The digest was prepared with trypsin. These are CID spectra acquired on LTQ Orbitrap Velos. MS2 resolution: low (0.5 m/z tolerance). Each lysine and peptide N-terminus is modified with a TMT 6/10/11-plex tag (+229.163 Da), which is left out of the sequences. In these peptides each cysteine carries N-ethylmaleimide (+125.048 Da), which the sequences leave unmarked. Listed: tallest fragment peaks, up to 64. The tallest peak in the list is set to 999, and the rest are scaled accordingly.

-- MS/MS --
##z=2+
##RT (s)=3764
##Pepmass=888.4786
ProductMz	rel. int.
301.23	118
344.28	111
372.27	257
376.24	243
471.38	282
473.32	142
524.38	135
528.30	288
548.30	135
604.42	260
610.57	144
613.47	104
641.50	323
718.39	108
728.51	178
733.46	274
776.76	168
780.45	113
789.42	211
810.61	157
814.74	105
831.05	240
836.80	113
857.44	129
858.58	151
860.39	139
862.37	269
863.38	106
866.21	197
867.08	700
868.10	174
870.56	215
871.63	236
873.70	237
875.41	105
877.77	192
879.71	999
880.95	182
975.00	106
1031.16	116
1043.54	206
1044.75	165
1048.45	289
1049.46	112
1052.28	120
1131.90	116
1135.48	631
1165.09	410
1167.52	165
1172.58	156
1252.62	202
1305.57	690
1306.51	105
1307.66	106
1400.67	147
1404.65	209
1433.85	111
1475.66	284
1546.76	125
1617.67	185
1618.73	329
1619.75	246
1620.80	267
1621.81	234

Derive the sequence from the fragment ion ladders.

Precursor m/z = 888.4786, charge = 2+, neutral mass = 1774.943 Da.

With water plus a proton (19.018) as the starting point, the y ladder from the C-terminus reads:
y1 376.24: +357.22 = K(+229.16)
y2 604.42: +228.18 = C(+125.05)
y3 733.46: +129.04 = E
y4 862.37: +128.91 = E
y5 1048.45: +186.08 = W
y6 1135.48: +87.03 = S
y8 1305.57: +170.09 = tentatively A + V, or G + L/I, order unknown
y9 1404.65: +99.08 = V
y10 1475.66: +71.01 = A
Step from the last y ion to MH+: 300.29 = A with the terminal +229.16

b series from the N-terminal end, starting value H+ (1.007):
b1 301.23: +300.22 = A with the terminal +229.16
b2 372.27: +71.04 = A
b3 471.38: +99.11 = V
b4 528.30: +56.92 = G
b5 641.50: +113.20 = L/I
b6 728.51: +87.01 = S
b8 1043.54: +315.03 = tentatively C(+125.05) + S, or E + W, order unknown
b9 1172.58: +129.04 = E
b10 1400.67: +228.09 = C(+125.05)
Gap between the last b ion and the whole peptide (MH+, less water): 357.27 = K(+229.16)

Calculated mass 1774.933 Da; matched peptide AAVGLSWEECK. Telling L from I takes more than these masses.

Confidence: high
Interpreted peaks: b1 = 301.23, a2 = 344.28, b2 = 372.27, y1 = 376.24, b3 = 471.38, b4 = 528.30, y2 = 604.42, b5 = 641.50, b6 = 728.51, y3 = 733.46, y4 = 862.37, y4+i = 863.38, p-H2O²⁺ = 879.71, b8 = 1043.54, y5 = 1048.45, y5+i = 1049.46, y6 = 1135.48, b9 = 1172.58, y8 = 1305.57, y8+i = 1306.51, b10 = 1400.67, y9 = 1404.65, y10 = 1475.66